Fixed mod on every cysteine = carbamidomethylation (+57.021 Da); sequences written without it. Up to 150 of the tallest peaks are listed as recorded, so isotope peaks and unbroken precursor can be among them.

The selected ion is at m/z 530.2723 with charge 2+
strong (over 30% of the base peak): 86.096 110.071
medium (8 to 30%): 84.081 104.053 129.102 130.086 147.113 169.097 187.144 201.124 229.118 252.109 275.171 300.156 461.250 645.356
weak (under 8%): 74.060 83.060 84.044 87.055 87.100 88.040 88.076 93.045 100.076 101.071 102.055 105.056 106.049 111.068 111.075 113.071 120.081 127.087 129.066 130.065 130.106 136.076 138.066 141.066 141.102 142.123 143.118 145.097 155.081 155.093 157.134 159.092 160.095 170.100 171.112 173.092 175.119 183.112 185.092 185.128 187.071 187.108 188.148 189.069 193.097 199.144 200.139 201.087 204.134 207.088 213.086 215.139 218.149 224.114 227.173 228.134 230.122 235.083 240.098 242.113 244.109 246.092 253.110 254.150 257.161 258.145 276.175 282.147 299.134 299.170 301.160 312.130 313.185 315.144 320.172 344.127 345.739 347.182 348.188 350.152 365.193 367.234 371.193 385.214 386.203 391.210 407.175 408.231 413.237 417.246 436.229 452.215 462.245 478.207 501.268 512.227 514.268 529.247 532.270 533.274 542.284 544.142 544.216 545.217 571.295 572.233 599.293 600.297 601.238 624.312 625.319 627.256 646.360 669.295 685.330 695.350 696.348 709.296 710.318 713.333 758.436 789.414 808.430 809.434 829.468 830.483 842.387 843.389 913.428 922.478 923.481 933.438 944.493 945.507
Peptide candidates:
1. HNLAYWGAK	secure
Theoretical neutral mass: 1058.5298 Da | Share of listed intensity explained: 62% | Backbone bonds with an ion: 8 of 8 | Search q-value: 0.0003 | Observed mass: 1058.530 Da | Residues the ladder does not order: none
Peak labels: 84.081 -> Imm-K-NH3 | 86.096 -> Imm-L/I | 87.055 -> Imm-N | 87.100 -> Imm-L/I M+1 | 101.071 -> int(GA-CO) | 110.071 -> Imm-H | 111.075 -> Imm-H M+1 | 129.066 -> int(GA) | 129.102 -> y1-H2O | 130.086 -> y1-NH3 | 130.106 -> y1-H2O M+1 | 136.076 -> Imm-Y | 147.113 -> y1 | 157.134 -> int(LA-CO) | 159.092 -> Imm-W | 160.095 -> Imm-W M+1 | 185.128 -> int(LA) | 200.139 -> y2-H2O | 201.124 -> y2-NH3 | 218.149 -> y2 | 224.114 -> a2 | 228.134 -> int(NL) | 235.083 -> b2-NH3 | 244.109 -> int(WG) | 252.109 -> b2 | 253.110 -> b2 M+1 | 257.161 -> y3-H2O | 258.145 -> y3-NH3 | 275.171 -> y3 | 276.175 -> y3 M+1 | 299.170 -> int(NLA) | 315.144 -> int(WGA) | 347.182 -> b3-H2O | 348.188 -> int(LAY) | 350.152 -> int(YW) | 365.193 -> b3 | 436.229 -> b4 | 461.250 -> y4 | 478.207 -> int(AYWG) | 571.295 -> a5 | 599.293 -> b5 | 600.297 -> b5 M+1 | 624.312 -> y5 | 625.319 -> y5 M+1 | 695.350 -> y6 | 696.348 -> y6 M+1 | 808.430 -> y7 | 809.434 -> y7 M+1 | 842.387 -> b7 | 843.389 -> b7 M+1 | 913.428 -> b8 | 922.478 -> y8 | 923.481 -> y8 M+1

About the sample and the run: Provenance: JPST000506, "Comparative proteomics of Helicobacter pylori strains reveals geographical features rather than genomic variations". Experimental condition: organism: Helicobacter pylori. Proteolysis: trypsin.